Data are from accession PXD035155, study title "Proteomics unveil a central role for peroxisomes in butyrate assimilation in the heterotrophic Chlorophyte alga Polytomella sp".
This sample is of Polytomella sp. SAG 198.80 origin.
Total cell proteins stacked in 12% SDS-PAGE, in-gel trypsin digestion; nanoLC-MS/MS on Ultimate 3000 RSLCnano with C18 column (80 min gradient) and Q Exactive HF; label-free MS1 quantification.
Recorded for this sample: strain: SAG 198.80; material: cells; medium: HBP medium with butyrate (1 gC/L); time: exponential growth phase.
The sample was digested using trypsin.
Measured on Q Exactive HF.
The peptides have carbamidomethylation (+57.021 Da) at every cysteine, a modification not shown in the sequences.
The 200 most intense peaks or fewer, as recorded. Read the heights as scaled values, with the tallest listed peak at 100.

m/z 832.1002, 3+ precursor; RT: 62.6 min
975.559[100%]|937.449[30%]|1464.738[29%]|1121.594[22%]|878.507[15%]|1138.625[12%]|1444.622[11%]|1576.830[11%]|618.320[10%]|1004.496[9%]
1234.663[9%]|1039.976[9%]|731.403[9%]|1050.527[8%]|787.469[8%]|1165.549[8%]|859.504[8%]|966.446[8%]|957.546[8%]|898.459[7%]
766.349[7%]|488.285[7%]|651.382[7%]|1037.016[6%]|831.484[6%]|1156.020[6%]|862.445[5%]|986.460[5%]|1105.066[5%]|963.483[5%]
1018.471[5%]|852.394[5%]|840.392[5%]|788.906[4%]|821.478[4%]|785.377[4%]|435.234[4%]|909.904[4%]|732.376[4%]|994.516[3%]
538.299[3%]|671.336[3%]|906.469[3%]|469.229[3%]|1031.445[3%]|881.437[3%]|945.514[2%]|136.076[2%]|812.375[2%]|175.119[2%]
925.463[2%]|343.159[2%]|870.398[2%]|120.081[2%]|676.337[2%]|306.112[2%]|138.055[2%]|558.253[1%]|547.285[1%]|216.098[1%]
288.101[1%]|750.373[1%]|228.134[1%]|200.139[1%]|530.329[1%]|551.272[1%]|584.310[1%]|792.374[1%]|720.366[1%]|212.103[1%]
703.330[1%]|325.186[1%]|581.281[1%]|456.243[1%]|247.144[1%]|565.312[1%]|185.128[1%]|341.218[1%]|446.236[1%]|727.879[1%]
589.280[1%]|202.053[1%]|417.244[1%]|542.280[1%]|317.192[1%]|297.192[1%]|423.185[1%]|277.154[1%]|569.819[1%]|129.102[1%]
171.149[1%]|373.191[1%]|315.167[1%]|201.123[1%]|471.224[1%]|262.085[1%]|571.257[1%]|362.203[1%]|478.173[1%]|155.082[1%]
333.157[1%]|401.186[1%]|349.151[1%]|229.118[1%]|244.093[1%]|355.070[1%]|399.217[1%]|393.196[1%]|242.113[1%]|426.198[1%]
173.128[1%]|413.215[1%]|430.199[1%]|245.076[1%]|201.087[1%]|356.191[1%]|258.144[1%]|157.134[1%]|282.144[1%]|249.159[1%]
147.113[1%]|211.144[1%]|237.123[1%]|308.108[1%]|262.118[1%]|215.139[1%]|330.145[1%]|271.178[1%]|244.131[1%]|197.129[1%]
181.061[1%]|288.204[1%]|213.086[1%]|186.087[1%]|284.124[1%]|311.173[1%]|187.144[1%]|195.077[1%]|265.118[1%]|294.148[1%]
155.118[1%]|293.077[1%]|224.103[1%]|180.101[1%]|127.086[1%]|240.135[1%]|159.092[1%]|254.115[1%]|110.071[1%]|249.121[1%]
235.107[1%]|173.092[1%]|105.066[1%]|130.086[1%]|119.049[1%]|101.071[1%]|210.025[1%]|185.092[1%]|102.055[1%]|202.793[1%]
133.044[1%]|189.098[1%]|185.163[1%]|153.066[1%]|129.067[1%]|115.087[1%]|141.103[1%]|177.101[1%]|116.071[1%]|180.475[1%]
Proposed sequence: SQVDQLNLLDETYPGGLLSYIR - 0.99
Modifications: none; Explained intensity: 41%; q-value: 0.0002; Protein match: UTP-monosaccharide-1-phosphate uridylyltransferase (PPAR00522_LOCUS19656, A0A7S0VJK7); Observed mass: 2493.279 Da; Order taken from the database: S1-Q2, D4-Q5, L9-T12, G15-L17, S19-Y20
Interpreted peaks:
975.559	y9
1121.594	y10-NH3
878.507	y8
1138.625	y10
957.546	y9-H2O
898.459	b8
488.285	y9^2
651.382	y5
785.377	b7
994.516	b9-NH3
538.299	y4
671.336	b6
881.437	b8-NH3
136.076	immonium Y
175.119	y1
343.159	internal-QVD
558.253	b5
216.098	b2
228.134	internal-QV
200.139	internal-QV-CO
212.103	internal-PGG
325.186	internal-PGGL
456.243	internal-VDQL
341.218	internal-LNL
317.192	y5-H2O^2
277.154	internal-YI
569.819	y10^2
315.167	b3
201.123	internal-LS
155.082	internal-PG
229.118	internal-LD
244.093	internal-DQ
173.128	internal-LS-CO
245.076	internal-DE
356.191	internal-QLN
249.159	internal-YI-CO
237.123	internal-TY-CO
271.178	y2-NH3
288.204	y2
265.118	internal-TY
127.086	internal-PG-CO
101.071	immonium Q
102.055	immonium E